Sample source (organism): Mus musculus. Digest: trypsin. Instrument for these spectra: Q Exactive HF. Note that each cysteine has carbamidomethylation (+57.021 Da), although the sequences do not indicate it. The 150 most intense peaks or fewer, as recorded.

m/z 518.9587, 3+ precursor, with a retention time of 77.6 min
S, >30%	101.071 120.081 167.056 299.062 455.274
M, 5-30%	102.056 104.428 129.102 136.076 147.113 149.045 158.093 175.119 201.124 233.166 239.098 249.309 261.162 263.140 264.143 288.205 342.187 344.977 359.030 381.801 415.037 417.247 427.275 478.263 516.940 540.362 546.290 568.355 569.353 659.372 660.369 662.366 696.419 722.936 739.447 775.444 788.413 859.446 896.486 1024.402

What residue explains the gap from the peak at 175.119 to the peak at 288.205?
A difference of 113.086 is observed; it matches leucine or isoleucine (L/I), residue mass 113.084.

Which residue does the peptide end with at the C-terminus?
Arginine (R)

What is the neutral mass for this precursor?
Neutral mass = 3 × (m/z − 1.00728) = 1553.854 Da.

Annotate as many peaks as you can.
- 455.274: b4
- 101.071: imm(Q)
- 546.290: y4
- 659.372: y5
- 568.355: b5
- 288.205: y2
- 859.446: y7
- 102.056: imm(E)
- 175.119: y1
- 788.413: y6
- 540.362: a5
- 427.275: a4
- 696.419: b6
- 896.486: b8
- 342.187: b3
- 417.247: y3
- 660.369: y5 M+1
- 158.093: y1-17
- 569.353: b5 M+1

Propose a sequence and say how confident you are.
RANLLQAEIEELR
Confidence: 99%
Alternatives: -